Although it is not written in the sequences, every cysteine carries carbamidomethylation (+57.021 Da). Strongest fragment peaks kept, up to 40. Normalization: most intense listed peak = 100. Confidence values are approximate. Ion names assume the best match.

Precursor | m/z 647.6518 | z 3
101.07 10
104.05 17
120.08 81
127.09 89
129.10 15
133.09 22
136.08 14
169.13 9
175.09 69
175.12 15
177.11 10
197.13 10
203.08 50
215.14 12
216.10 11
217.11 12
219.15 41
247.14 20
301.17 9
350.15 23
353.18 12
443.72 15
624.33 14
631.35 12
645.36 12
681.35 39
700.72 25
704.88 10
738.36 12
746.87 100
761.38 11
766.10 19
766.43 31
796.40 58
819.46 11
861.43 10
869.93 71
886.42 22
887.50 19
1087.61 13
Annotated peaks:
* 175.12 = y1 +R
* 645.36 = y5
* 887.50 = y7 +NK
* 1087.61 = y9 +SI
* 624.33 = y10++ +C
* 681.35 = y11++ +N
* 746.87 = y12++ +M
* 796.40 = y13++ +V
* 869.93 = y14++ +F
* 203.08 = b2 +AM
* 350.15 = b3 +F
* 738.36 = y12-NH3++
* 861.43 = y14-NH3++
* 175.09 = a2
* 219.15 = internal-FV-CO
* 247.14 = internal-FV
* 104.05 = imm. M
* 120.08 = imm. F
Interpretation: AMFVMNCSINKEEVLR
Confidence: 0.99
Also possible: none
Modified residues: only the fixed ones | Chemical formula: C82H137N23O25S3 | Calculated monoisotopic mass: 1939.9318 Da | Precursor mass error: +0.9 ppm | Bonds covered: 9 of 15 | Source protein: E2F-associated phosphoprotein (EAPP, Q56P03) | Protein positions: 204-219 | Protein's organism: Homo sapiens | Measured neutral mass: 1939.934 Da

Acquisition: The sample originates from Homo sapiens. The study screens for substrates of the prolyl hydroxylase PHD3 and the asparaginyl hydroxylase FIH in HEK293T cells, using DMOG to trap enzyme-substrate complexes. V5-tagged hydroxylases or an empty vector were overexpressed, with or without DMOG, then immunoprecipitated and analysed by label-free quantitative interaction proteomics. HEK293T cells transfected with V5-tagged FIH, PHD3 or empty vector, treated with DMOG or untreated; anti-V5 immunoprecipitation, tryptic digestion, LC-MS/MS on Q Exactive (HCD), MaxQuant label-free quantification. Sample conditions: strain: HEK293T; medium: DMEM with 10% fetal calf serum and 2 mM glutamine; method: Q Exactive, HCD, label-free. Proteolysis was carried out with trypsin. MS/MS fragmentation: HCD.